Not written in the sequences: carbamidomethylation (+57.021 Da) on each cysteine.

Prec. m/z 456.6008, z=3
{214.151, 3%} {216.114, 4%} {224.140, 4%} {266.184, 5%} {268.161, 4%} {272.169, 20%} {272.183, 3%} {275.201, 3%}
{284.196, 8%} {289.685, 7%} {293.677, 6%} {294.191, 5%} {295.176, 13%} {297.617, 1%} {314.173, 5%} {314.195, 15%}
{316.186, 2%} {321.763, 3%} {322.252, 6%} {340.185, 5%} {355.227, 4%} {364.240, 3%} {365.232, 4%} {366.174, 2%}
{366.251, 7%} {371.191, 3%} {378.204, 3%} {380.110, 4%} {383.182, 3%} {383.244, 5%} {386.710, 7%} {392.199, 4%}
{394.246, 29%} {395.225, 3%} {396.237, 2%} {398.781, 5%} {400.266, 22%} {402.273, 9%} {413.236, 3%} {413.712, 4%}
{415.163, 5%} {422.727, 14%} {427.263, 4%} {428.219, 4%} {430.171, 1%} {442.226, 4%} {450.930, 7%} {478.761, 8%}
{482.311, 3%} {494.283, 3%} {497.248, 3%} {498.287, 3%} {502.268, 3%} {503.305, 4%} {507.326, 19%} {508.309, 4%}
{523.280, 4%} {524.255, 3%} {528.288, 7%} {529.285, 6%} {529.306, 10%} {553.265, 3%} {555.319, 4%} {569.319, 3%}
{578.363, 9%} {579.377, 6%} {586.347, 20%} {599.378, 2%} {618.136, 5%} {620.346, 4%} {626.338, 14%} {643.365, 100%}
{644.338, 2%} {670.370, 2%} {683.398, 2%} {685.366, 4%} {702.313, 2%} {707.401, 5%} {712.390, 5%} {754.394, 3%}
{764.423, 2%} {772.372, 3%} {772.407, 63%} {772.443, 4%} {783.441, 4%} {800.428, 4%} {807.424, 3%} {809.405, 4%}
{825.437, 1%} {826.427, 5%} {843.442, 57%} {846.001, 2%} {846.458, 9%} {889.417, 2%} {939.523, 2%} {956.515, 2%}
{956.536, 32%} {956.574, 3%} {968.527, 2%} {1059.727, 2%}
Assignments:
a2 214.15
b2-18 224.14
y2 272.17
internal IAV 284.20
y4^2+ 293.68
b3-18 295.18
internal IAEG 371.19
y3-17 383.24
y6^2+ 386.71
b4-18 394.25
b4-17 395.23
y3 400.27
internal VIAE 413.24
y7-17^2+ 413.71
precursor-17^3+ 450.93
y8^2+ 478.76
b5-18 507.33
b5-17 508.31
y10-17^2+ 555.32
y4-17 569.32
b6-18 578.36
y4 586.35
y5-17 626.34
y5 643.37
b7-18 707.40
y6-18 754.39
b8-18 764.42
y6 772.41
y7-18 825.44
y7-17 826.43
y7 843.44
y8-17 939.52
y8 956.54
b9 968.53
Hits: {"QIAVIAEGWKPR": "almost certain, 99%"}
Precursor mass error: +6.2 ppm; Share of listed intensity explained: 64%; Bond coverage: 7 of 11; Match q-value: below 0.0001; Protein match: TetR family transcriptional regulator (CCNA_00770, A0A0H3C5I9); Protein positions: 191-202; Species: Caulobacter vibrioides

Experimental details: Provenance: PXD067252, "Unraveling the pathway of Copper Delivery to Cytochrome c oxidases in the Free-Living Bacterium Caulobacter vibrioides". Species of origin: Caulobacter vibrioides NA1000. The protease here was trypsin. Acquired on timsTOF Pro.